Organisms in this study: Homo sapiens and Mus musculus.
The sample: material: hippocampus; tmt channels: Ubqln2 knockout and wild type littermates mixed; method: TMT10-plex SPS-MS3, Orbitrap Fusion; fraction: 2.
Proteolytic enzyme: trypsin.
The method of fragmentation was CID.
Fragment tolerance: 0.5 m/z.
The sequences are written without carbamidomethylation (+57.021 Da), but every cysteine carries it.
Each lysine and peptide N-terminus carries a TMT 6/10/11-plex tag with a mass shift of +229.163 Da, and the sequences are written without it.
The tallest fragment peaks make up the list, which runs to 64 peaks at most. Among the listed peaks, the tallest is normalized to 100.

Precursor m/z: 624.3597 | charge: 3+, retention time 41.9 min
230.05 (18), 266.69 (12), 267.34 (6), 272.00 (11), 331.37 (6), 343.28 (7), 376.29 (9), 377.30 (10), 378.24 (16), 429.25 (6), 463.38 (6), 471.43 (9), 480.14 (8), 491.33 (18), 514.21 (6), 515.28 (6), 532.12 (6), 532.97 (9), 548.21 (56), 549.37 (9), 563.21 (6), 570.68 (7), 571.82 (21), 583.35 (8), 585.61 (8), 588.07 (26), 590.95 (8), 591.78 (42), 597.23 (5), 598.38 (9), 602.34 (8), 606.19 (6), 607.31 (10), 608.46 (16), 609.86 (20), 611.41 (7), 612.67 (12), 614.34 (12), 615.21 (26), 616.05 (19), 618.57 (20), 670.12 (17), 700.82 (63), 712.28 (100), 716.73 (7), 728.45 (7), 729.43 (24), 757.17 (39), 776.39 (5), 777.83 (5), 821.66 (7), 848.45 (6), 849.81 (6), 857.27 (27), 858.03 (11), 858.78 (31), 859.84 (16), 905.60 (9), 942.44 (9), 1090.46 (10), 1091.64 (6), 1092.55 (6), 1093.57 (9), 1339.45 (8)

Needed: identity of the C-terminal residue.
Lysine, K.

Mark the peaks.
266.69 -> y2++, 331.37 -> a1+, 376.29 -> y1+, 480.14 -> y6++, 571.82 -> y8++, 602.34 -> a4+, 618.57 -> precursor-H2O+++, 670.12 -> y10++, 729.43 -> b5+, 757.17 -> y12++, 1093.57 -> b9-H2O+

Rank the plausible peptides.
ESSPVPSPTLDRK
Probability: 98%

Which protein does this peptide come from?
Spectrin beta chain, non-erythrocytic 1 (Sptbn1, Q62261, Mus musculus), residues 2162 to 2174.

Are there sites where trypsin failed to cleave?
No cut occurred after R12, so the count is 1.

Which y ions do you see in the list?
y1, y2, y6, y8, y10 and y12.

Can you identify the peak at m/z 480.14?
The signal at m/z 480.14 corresponds to y6++, namely the last 6 residues (PTLDRK), charge 2+.